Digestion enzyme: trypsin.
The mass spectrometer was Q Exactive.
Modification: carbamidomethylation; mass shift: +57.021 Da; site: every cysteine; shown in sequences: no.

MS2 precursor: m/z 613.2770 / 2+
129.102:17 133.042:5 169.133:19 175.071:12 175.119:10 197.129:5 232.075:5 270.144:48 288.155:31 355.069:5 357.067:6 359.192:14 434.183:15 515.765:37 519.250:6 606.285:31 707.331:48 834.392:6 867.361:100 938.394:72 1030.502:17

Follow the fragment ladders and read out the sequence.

The uncharged mass of the precursor at m/z 613.2770 (2+) is 1224.539 Da.

y series | from C-terminus | start H2O + H+ (19.018):
y1 175.119: +156.101 = R
y? 519.250: +344.131 = residues left unassigned
y? 606.285: +87.035 = S
y? 707.331: +101.046 = T
y? 867.361: +160.030 = C(+57.02)
y? 938.394: +71.033 = A
From: last y ion; to: whole peptide (MH+); difference: 287.15 = perhaps M + R (order unknown)

b ions in order from the N-terminus, measured from a proton (1.007):
b2 175.071: +174.064 = tentatively S + S
b3 288.155: +113.084 = L/I
b4 359.192: +71.037 = A

The steps fix [174.064 Da]LACTS[344.131 Da]R, where a mass stands for residues that they leave open. I and L are not distinguished.

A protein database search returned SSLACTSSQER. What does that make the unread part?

- SS: calculated 174.064, observed 174.064
- SQE: calculated 344.133, observed 344.131
Whole peptide: calculated 1224.540 Da, measured 1224.539.

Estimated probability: 99%
Peak assignments:
| m/z | ion |
|---|---|
| 133.042 | imm(C(cam)) |
| 175.071 | b2+ |
| 175.119 | y1+ |
| 232.075 | internal AC |
| 270.144 | b3-H2O+ |
| 288.155 | b3+ |
| 359.192 | b4+ |
| 434.183 | y7++ |
| 519.250 | y4+ |
| 606.285 | y5+ |
| 707.331 | y6+ |
| 867.361 | y7+ |
| 938.394 | y8+ |